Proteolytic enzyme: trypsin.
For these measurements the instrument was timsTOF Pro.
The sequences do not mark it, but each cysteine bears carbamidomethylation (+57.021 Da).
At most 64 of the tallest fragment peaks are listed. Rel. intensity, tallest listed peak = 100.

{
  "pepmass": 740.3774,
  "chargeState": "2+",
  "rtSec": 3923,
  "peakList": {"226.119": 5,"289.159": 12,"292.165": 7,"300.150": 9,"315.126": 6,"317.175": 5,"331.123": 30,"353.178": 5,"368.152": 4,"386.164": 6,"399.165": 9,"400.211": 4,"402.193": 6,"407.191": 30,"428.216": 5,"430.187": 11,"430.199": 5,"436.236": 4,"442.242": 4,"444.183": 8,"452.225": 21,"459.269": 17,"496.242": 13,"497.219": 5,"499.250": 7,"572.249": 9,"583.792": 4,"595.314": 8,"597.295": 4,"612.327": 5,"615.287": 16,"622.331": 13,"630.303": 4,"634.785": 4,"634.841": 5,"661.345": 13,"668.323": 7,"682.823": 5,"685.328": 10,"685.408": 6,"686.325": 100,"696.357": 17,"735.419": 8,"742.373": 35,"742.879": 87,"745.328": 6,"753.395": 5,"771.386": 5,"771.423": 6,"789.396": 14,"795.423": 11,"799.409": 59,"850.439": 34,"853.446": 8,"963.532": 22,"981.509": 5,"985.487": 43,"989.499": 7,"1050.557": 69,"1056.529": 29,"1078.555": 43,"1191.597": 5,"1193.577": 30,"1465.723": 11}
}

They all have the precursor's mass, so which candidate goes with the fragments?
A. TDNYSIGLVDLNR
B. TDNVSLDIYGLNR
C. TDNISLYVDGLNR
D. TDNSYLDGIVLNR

TDNVSLDIYGLNR, choice B. Matches among the b and y ions: 3 for A, 12 for B, 4 for C and 3 for D.

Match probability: 99%
Peak identities:
y2	289.159
b3	331.123
b4	430.199
y4-NH3	442.242
y4	459.269
y5	622.331
b6	630.303
y6	735.419
b7	745.328
y7	850.439
y8	963.532
y9	1050.557
b11	1191.597